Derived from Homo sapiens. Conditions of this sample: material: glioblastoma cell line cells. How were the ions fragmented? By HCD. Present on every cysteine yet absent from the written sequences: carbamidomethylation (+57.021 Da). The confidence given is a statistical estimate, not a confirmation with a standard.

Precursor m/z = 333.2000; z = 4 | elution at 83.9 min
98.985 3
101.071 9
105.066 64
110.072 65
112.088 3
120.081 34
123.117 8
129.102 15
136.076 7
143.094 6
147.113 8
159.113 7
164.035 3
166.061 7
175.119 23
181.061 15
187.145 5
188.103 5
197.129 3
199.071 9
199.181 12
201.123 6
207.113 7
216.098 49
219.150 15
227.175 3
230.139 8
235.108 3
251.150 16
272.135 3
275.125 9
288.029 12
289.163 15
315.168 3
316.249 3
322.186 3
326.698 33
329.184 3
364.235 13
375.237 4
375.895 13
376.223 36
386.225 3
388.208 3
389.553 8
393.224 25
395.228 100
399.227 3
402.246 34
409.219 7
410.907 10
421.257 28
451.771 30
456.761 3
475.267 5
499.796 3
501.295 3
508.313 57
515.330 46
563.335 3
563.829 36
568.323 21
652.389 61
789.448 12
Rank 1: VSQLIHHLLNR, high, 99%
Molecular formula: C59H100N20O15; Calculated mass: 1328.7677 Da; Precursor error: +2.4 ppm; Species: Homo sapiens
Assigned peaks: 175.119 y1, 289.163 y2, 402.246 y3, 515.330 y4, 652.389 y5, 326.698 y5++, 789.448 y6, 395.228 y6++, 451.771 y7++, 508.313 y8++, 410.907 y10+++, 315.168 b3, 272.135 y2-NH3, 499.796 y8-NH3++, 563.829 y9-NH3++, 399.227 b7-H2O++, 159.113 a2, 188.103 internal SQ-CO, 199.181 internal LI-CO, 216.098 internal SQ, 227.175 internal LI, 251.150 internal IH, 275.125 internal HH, 329.184 internal SQL, 364.235 internal LIH, 388.208 internal IHH, 501.295 internal LIHH, 101.071 imm(Q), 110.072 imm(H), 112.088 imm(R-NH3)